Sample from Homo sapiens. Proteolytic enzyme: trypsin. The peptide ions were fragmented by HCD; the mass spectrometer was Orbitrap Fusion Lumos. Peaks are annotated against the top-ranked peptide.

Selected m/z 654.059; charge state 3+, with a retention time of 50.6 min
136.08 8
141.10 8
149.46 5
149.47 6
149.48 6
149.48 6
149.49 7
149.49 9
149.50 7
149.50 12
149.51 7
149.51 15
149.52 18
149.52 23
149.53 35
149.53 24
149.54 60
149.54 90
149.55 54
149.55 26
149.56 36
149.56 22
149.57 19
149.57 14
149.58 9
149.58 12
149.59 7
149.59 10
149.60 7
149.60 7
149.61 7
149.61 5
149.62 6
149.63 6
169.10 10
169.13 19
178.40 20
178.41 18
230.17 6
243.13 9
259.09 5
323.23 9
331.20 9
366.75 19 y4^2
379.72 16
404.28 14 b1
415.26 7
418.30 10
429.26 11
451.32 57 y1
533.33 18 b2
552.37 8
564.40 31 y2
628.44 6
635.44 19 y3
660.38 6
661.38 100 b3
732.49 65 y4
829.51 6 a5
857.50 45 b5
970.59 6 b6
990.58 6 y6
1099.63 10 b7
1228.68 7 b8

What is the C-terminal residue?
Lysine, written K.

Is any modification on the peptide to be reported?
Yes, the peptide bears a TMTpro tag on the N-terminus and a TMTpro tag on K12.

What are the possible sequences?
(tmtpro)-VEQPVIEEPALK(tmtpro)
Match probability: 99%

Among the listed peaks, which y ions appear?
y1, y2, y3, y4 and y6.

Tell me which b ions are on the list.
b1, b2, b3, b5, b6, b7 and b8.

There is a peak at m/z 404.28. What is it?
Identity of m/z 404.28: b1 - the first residue (V), charge 1+.